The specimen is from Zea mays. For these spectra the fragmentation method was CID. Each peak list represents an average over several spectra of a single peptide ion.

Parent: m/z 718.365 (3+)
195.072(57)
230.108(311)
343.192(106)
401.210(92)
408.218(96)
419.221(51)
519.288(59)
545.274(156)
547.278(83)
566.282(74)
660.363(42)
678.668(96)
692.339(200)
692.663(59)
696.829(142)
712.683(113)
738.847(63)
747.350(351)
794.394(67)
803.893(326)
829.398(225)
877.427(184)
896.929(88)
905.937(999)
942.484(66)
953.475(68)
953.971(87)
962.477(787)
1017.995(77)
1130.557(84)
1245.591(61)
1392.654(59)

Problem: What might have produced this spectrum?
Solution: TQIGFLTFDSTLHFHNFK
Confidence: very strong, 99%

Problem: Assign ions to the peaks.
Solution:
ion	m/z
b2	230.108
b3	343.192
y3	408.218
int(GFLT)	419.221
a5	519.288
y4	545.274
b5	547.278
b6	660.363
y5	692.339
y11++	696.829
parent-NH3+++	712.683
y12-NH3++	738.847
y12++	747.350
y13++	803.893
y6	829.398
y14++	877.427
y15-H2O++	896.929
y15++	905.937
y7	942.484
y16-H2O++	953.475
y16-NH3++	953.971
y16++	962.477
y17-NH3++	1017.995
y9	1130.557
y10	1245.591
y11	1392.654

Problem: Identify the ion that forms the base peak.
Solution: For m/z 905.937, the assignment is y15++: the last 15 residues (GFLTFDSTLHFHNFK), charge 2+.

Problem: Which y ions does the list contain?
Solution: y3, y4, y5, y6, y7, y9, y10, y11, y12, y13, y14, y15 and y16.

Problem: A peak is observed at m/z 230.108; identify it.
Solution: Ion b2 is the peak at m/z 230.108: the first 2 residues (TQ), charge 1+.